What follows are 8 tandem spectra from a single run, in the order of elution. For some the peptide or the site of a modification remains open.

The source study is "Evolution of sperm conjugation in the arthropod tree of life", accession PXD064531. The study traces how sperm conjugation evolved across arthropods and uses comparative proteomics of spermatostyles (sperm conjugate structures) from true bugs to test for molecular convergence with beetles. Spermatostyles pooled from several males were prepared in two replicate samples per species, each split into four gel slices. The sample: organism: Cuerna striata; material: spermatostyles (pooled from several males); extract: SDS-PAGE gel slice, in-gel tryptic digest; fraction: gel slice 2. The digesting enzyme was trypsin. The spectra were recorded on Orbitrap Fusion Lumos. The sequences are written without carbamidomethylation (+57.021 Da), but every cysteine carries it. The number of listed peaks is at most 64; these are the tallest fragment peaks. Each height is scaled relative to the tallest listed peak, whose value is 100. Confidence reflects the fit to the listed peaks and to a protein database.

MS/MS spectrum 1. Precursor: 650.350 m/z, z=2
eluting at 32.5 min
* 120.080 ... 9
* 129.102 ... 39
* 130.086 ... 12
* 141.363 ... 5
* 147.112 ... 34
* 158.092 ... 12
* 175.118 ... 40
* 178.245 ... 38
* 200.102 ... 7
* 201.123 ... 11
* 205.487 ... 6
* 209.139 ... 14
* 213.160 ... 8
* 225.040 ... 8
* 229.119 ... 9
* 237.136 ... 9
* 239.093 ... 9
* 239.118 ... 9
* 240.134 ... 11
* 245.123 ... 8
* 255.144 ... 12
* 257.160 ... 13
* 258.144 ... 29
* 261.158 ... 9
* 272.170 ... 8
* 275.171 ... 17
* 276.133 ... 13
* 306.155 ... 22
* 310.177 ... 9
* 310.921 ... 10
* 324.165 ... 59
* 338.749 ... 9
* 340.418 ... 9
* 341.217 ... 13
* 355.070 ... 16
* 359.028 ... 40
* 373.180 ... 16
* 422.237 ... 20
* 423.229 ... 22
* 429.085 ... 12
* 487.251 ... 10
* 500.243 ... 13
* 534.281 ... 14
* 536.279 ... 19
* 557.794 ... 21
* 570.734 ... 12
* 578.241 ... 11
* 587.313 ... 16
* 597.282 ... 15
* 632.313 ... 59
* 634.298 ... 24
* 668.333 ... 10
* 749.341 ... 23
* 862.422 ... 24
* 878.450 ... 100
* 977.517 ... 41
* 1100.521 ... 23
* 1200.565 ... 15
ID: no peptide assigned

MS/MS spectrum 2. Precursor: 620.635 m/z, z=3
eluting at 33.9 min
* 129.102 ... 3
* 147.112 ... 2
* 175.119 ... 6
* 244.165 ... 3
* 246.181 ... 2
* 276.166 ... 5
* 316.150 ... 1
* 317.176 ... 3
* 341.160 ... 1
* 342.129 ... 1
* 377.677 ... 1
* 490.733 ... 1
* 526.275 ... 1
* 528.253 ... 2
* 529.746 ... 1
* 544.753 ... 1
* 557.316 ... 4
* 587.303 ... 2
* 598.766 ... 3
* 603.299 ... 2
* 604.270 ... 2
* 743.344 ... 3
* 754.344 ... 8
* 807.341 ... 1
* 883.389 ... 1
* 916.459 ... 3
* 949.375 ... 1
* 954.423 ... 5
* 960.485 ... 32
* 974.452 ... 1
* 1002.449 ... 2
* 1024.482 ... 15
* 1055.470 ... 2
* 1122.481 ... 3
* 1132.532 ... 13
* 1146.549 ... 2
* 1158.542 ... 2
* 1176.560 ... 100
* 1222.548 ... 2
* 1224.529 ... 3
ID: no confident match
Part of the spectrum fits: WTAEPEHDTR [z=2] - y1 175.12, y2 276.17, y4 528.25, y6 754.34, y7 883.39, y8 954.42, y9 1055.47

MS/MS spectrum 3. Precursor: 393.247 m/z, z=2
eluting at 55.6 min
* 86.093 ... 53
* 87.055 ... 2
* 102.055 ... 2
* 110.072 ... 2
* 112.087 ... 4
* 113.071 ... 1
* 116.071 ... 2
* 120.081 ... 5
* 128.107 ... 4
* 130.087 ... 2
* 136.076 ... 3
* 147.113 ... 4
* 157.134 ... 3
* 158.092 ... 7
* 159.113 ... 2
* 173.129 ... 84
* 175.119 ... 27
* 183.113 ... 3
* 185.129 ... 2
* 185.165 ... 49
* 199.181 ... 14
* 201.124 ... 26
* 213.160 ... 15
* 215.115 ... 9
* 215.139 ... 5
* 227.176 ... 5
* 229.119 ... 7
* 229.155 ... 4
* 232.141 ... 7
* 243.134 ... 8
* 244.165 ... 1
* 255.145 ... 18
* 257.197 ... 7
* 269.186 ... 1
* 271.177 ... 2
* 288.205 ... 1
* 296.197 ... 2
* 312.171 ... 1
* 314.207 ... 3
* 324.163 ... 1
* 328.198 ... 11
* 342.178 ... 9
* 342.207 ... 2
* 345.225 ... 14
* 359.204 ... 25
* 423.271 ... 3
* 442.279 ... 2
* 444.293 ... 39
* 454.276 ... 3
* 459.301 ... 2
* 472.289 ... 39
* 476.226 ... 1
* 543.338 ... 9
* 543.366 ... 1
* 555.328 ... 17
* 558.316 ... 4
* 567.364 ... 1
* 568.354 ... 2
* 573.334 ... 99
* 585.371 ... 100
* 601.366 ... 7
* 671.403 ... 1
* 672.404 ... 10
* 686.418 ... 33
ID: VLEVIGR
Estimated probability: 98%
Mods: none
Theoretical neutral mass: 784.4807 Da
Explained peaks:
Imm-E: 102.06
Imm-R-NH3: 112.09
y1-NH3: 158.09
y1: 175.12
a2: 185.17
EV-CO internal: 201.12
b2: 213.16
y2-NH3: 215.12
LE-CO internal: 215.14
EV internal: 229.12
y2: 232.14
LE internal: 243.13
a3: 314.21
y3-NH3: 328.20
y3: 345.23
y4: 444.29
y5-H2O: 555.33
y5: 573.33
y6: 686.42

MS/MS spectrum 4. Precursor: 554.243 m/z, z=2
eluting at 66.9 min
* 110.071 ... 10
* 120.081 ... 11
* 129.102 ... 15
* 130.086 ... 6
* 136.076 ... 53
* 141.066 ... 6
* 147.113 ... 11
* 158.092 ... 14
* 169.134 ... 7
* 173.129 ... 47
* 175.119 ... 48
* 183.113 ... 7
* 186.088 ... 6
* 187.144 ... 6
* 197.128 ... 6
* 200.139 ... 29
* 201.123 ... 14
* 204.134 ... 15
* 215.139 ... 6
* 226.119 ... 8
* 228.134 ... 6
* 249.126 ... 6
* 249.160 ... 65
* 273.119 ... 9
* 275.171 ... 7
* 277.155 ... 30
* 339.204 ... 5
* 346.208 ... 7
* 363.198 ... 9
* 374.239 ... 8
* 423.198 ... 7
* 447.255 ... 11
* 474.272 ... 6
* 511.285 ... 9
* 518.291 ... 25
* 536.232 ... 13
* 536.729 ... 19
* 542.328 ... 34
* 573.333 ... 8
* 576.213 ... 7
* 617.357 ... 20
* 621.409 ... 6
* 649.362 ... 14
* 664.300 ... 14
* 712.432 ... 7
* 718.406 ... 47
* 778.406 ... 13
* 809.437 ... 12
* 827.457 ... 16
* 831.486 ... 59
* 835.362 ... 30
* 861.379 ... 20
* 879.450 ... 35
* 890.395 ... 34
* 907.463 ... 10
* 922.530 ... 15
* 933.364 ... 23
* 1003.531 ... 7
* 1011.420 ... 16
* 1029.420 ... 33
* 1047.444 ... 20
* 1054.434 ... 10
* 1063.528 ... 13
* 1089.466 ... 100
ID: no reliable match
Part of the spectrum fits: YLLTVATAAGK [z=2] - y1 147.11, y2 204.13, y3 275.17, b2 277.16, y4 346.21, y5 447.26, y6 518.29, y7 617.36, y8 718.41

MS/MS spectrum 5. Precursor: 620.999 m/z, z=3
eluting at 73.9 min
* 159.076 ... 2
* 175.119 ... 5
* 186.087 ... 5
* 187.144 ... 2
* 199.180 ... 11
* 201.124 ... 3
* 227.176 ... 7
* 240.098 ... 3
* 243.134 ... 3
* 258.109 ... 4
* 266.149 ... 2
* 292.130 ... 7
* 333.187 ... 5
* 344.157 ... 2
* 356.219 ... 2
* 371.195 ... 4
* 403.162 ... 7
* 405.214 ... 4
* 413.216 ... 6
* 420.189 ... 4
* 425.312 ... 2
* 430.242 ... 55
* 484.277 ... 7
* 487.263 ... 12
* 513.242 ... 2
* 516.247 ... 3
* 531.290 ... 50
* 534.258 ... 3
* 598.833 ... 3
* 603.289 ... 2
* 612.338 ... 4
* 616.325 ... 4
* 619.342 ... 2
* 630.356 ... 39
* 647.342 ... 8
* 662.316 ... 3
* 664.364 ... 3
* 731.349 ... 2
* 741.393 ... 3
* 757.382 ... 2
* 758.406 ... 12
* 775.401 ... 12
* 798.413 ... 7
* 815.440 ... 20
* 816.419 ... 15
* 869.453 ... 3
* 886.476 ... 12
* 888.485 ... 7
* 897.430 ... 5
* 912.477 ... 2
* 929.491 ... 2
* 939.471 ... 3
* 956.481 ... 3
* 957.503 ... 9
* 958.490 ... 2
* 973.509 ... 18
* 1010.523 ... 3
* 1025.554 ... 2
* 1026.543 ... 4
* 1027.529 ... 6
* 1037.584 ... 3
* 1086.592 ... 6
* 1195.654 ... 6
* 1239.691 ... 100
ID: unassigned

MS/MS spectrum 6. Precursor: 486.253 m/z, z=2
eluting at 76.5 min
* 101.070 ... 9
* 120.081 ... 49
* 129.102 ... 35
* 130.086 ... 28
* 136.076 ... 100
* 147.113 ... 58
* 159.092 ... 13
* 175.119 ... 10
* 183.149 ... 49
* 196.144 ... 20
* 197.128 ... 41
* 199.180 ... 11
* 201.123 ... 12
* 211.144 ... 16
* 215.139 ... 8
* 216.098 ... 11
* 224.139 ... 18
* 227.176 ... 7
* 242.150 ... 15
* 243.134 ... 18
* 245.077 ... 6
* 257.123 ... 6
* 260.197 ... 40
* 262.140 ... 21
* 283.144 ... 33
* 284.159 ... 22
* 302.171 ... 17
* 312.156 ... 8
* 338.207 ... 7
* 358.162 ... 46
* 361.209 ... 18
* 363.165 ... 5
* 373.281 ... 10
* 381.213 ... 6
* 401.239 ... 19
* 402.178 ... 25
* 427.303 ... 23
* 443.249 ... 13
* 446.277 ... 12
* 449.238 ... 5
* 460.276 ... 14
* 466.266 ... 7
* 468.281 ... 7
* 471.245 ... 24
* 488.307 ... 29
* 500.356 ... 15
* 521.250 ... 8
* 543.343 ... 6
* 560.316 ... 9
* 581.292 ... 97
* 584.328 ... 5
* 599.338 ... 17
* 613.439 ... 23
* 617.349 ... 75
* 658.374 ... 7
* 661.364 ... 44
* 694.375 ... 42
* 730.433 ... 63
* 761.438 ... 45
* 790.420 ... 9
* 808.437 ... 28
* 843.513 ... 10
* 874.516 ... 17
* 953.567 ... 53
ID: YFTNWIK
Estimated probability: 98%
Mods: none
Theoretical neutral mass: 970.4913 Da
Explained peaks:
Imm-F: 120.08
y1-H2O: 129.10
y1-NH3: 130.09
Imm-Y: 136.08
y1: 147.11
Imm-W: 159.09
y2: 260.20
a2: 283.14
FTN internal: 363.17
TNW internal: 402.18
y3: 446.28
y4: 560.32
y5: 661.36
y6-H2O: 790.42
y6: 808.44
Probably mixed in: QLIEDIIK [z=2] - b2 242.15, y3 373.28, y4 488.31, y5 617.35, y6 730.43, y7 843.51

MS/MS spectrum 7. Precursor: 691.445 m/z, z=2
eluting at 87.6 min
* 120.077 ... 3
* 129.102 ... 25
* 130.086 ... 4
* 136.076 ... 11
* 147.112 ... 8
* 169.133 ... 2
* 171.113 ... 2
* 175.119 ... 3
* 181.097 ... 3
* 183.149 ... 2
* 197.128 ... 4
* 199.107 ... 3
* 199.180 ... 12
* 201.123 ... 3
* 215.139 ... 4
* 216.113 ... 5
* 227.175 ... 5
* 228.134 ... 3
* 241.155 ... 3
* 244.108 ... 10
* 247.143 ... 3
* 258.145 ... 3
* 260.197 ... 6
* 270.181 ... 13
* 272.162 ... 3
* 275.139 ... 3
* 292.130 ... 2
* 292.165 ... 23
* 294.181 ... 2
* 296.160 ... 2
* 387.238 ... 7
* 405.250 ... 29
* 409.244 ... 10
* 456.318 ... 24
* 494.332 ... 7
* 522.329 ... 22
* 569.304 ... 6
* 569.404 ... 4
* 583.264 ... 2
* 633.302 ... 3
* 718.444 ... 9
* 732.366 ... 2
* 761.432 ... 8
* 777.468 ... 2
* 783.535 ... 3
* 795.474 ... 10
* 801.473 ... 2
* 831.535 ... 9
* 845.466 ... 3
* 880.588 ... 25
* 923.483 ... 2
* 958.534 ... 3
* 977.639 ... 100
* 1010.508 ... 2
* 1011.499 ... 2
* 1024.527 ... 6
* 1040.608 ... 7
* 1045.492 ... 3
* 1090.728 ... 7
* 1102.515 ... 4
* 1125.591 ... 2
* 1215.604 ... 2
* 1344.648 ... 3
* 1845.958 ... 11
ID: not identified

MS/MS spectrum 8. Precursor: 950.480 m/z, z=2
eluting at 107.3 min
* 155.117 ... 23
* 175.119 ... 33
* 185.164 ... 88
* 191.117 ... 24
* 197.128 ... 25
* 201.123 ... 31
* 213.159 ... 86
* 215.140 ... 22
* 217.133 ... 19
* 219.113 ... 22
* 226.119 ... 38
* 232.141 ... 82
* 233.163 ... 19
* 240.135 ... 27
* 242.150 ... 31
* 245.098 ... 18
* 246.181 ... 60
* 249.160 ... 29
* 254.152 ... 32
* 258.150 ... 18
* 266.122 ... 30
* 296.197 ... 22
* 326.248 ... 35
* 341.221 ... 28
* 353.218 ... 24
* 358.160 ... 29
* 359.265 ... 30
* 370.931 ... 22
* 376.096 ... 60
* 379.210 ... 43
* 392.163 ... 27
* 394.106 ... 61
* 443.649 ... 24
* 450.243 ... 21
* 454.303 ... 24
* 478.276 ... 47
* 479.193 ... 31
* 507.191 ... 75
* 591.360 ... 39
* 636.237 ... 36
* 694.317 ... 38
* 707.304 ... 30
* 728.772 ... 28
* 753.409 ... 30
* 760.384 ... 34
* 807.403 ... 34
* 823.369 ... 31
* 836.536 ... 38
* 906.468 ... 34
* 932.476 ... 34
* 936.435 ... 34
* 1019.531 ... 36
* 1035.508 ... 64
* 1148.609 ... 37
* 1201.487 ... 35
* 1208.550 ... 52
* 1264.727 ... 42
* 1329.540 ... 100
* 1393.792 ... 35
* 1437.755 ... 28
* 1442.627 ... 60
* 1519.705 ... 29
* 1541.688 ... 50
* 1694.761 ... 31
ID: none found